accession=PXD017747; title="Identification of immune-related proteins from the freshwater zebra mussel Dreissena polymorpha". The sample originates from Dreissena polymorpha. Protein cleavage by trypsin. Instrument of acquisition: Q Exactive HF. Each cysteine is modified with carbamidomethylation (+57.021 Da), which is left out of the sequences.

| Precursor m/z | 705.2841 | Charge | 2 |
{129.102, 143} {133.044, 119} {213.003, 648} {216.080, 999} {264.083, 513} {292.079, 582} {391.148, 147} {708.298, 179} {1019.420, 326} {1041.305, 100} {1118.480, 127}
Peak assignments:
- 708.30: y6
- 1019.42: y9 +SSH
- 1118.48: y10 +V
- 292.08: b2 +CM
- 391.15: b3 +V
- 129.10: y1-H2O
- 133.04: a1
- 264.08: a2
Candidate peptides:
#1 CMVSSHCGTNEK	0.90
Mods: only the fixed ones | Calculated mass: 1408.5534 Da | Matched intensity: 55% | Backbone bonds with an ion: 3 of 11 | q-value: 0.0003 | From protein: Uncharacterized protein (DPMN_108061, A0A9D4K816) | Protein positions: 34-45 | Precursor neutral mass: 1408.554 Da